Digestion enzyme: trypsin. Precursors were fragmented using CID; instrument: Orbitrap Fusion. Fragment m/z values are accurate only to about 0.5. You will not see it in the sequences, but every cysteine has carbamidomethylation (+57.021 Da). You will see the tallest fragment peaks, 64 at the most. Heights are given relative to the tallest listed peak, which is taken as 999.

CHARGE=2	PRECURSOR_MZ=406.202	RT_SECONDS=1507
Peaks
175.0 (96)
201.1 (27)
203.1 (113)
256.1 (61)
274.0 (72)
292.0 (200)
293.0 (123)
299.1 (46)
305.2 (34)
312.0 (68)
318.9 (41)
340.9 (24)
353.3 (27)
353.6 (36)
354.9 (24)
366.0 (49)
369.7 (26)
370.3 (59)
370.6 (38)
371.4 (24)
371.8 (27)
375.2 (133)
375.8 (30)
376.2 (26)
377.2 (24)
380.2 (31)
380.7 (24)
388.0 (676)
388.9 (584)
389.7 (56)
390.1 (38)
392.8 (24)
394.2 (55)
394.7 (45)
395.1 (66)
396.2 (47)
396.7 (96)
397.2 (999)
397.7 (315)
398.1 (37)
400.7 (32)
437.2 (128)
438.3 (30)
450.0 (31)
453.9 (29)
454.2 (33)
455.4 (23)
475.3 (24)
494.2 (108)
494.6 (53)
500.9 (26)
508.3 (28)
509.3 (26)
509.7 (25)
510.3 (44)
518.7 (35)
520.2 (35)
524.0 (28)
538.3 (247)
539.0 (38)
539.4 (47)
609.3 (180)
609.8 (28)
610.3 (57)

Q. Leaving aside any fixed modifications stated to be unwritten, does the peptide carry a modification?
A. No reportable modification.

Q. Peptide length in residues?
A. The peptide is 7 residues long.

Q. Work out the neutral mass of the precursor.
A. Using (m/z − 1.00728) × 2, the mass is 810.389 Da.

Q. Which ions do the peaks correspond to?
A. prec-H2O²⁺ at 397.2 | y4 or b5 at 538.3 | y5 at 609.3 | b4 at 375.2 | y3 at 437.2 | b2 at 203.1 | y1 or a2 at 175.0 | y3 13C at 438.3

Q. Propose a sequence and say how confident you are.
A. DSATYVR
Match confidence: 0.90

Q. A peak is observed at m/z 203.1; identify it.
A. It is b2 at m/z 203.1: the first 2 residues (DS), charge 1+.